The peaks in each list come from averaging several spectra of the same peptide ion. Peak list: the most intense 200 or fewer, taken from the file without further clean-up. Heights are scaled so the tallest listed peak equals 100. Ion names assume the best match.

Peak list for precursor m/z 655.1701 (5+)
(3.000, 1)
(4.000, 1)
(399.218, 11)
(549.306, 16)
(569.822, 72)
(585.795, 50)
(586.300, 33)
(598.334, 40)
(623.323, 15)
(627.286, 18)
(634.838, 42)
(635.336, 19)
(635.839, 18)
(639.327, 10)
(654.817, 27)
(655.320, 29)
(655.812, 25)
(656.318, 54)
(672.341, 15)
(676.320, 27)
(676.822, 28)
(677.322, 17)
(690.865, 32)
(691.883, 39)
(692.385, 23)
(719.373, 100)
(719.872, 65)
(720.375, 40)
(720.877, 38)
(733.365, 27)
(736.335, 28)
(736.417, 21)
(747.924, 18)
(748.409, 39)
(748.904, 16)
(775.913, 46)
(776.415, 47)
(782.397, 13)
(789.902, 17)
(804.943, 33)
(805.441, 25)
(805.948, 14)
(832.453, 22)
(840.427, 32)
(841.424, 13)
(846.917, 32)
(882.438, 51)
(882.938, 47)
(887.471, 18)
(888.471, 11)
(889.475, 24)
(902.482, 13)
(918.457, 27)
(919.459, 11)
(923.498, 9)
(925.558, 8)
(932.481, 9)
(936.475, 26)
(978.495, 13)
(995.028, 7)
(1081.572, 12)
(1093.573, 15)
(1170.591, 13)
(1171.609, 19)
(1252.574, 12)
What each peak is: [(549.306, "b10^2"), (585.795, "y10^2"), (586.300, "y10^2 13C"), (690.865, "y12^2"), (719.373, "y13^2"), (719.872, "y13^2 13C"), (720.375, "y13^2 13C2"), (720.877, "y13^2 13C3"), (747.924, "b14^2"), (775.913, "y14^2"), (776.415, "y14^2 13C"), (782.397, "y7-17"), (804.943, "b15^2"), (805.441, "b15^2 13C"), (805.948, "b15^2 13C2"), (832.453, "y15^2"), (889.475, "y16^2"), (918.457, "y8-18"), (919.459, "y8-18 13C"), (936.475, "y8"), (1170.591, "y10")]
Candidate: LPPGPRPWPVIGNLNLIGPLPHHSVHELSK
Estimated probability: 0.90
Elemental formula: C153H239N43O37; Intensity explained: 41%; Cleavages seen: 8 of 29

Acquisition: organism=Zea mays. These are CID spectra.